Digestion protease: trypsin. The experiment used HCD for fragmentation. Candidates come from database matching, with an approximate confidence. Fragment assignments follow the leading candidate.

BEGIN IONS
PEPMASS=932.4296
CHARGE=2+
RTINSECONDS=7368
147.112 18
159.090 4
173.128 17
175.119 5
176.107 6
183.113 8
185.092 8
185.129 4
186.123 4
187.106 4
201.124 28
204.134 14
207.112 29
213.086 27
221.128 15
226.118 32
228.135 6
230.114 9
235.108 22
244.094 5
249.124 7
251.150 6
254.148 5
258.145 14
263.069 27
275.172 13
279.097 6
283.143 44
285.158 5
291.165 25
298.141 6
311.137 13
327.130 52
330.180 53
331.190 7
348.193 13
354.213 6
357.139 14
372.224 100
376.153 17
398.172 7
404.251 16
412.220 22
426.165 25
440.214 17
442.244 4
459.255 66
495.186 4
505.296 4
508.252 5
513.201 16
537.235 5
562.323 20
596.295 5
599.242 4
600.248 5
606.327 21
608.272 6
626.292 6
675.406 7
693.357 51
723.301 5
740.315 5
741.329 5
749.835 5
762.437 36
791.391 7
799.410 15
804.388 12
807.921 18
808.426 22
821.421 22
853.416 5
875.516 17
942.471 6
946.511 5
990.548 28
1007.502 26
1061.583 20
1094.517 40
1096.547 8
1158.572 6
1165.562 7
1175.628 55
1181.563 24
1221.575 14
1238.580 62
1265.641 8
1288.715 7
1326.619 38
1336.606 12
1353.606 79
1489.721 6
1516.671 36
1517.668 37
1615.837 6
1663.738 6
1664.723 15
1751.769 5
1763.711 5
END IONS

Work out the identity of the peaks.
147.11 is y1 +K, 275.17 is y2 +Q, 372.22 is y3 +P, 459.26 is y4 +S, 606.33 is y5 +F, 693.36 is y6 +S, 821.42 is y7 +Q, 1007.50 is y8 +W, 1094.52 is y9 +S, 1181.56 is y10 +S, 1238.58 is y11 +G, 1353.61 is y12 +D, 1516.67 is y13 +Y, 1663.74 is y14 +F, 201.12 is b2 +IS, 348.19 is b3 +F, 258.15 is y2-NH3, 354.21 is y3-H2O, 804.39 is y7-NH3, 749.84 is y13-H2O²⁺, 183.11 is b2-H2O, 330.18 is b3-H2O, 608.27 is b5-H2O, 173.13 is a2, 185.09 is int. SP, 207.11 is int. SF-CO, 226.12 is int. PQ, 235.11 is int. SF, 279.10 is int. YD, 283.14 is int. FY-CO, 311.14 is int. FY, 398.17 is int. SFY, 426.17 is int. FYD, 513.20 is int. SFYD, 159.09 is imm. W, 1517.67 is y13 M+1

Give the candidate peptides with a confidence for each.
ISFYDGSSWQSFSPQK - 0.99